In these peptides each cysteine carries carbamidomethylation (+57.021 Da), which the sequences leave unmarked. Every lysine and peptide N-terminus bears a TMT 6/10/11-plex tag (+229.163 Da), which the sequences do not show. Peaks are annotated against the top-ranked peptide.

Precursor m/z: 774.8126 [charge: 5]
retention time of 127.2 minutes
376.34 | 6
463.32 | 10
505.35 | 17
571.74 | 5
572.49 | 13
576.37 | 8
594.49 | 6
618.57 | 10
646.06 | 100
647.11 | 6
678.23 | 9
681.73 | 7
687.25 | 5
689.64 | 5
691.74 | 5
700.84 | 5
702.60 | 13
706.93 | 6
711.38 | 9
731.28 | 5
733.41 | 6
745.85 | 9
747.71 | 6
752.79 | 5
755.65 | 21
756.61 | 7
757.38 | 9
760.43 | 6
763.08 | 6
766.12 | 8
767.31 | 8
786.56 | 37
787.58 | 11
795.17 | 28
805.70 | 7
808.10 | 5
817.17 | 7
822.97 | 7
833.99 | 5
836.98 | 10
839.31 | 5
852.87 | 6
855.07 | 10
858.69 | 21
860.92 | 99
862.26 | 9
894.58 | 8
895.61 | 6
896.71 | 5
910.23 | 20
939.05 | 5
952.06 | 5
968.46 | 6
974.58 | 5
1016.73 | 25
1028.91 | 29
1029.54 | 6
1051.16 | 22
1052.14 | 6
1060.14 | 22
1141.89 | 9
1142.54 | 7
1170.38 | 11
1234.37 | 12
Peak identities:
y1+ 376.34
y2+ 463.32
y3+ 576.37
y5+ 786.56
y6++ 572.49
y7++ 646.06
y8++ 702.60
y10++ 795.17
b12++ 836.98
b13++ 894.58
b14++ 952.06
b15++ 1016.73
b16++ 1060.14
b17++ 1141.89
b18++ 1170.38
b19++ 1234.37
b22+++ 1028.91
b16-H2O++ 1051.16
y5+ 13C 787.58
Call: YYAVNFPM[Oxidation]RDGIDDESYGQIFKPIISK
ID confidence: confident, 99%
Elemental formula: C170[13C]12H276N37[15N]3O50S | Theoretical neutral mass: 3869.0318 Da | Error: -1.3 ppm | Matched intensity: 47% | Bonds covered: 14 of 26 | Protein: Histone deacetylase 2 (HDAC2, Q92769) | Position in protein: 222-248 | Residues whose order the peaks leave open: Y1-I12, P23-I24

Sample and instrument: The sample derives from Homo sapiens. The sample: fraction: 2. Digested with trypsin. Mass spectrometer: Orbitrap Fusion Lumos. Fragmentation method: CID. Fragments were measured at unit resolution, so match them within 0.5 m/z.